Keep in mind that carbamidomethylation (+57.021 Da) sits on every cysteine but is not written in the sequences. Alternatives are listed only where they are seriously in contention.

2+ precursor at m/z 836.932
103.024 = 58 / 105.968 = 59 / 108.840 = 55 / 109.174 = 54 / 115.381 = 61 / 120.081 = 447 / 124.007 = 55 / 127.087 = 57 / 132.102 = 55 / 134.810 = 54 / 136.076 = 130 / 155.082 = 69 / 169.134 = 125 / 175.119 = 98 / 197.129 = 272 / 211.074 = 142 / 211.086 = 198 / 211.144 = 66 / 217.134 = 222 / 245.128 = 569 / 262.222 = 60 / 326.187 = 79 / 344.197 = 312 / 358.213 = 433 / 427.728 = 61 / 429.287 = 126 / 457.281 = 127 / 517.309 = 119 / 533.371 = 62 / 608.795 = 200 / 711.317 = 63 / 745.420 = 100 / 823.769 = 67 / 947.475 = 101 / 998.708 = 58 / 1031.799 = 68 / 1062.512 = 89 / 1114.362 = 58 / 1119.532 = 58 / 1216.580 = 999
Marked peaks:
  1216.580 y11
  245.128 internal PF
  120.081 imm. F
  358.213 internal PFL
  344.197 b3
  197.129 b2
  217.134 internal PF-CO
  608.795 y11++
  457.281 b4
  429.287 a4
  169.134 a2
  517.309 y4
  947.475 y8
  745.420 y6
  175.119 y1
  1062.512 y9
  326.187 b3-H2O
  155.082 internal PG
  211.144 internal LP
  1119.532 y10
  127.087 internal PG-CO
Candidate peptides:
#1 VPFLPGDSDLDQLTR (prob. 99%)
Modifications: none
Calculated monoisotopic mass: 1671.8468 Da
Backbone bonds with an ion: 9 of 14
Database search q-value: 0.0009
Protein match: Cyclin-dependent kinase 7 (CDK7, P50613)
Species: Homo sapiens
Measured neutral mass: 1671.849 Da
Stretches of unproven order: V1-P2, S8-D9, L10-D11, Q12-T14

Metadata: Derived from Homo sapiens. The digest was prepared with trypsin. Mass spectrometer Q Exactive HF, fragmentation HCD.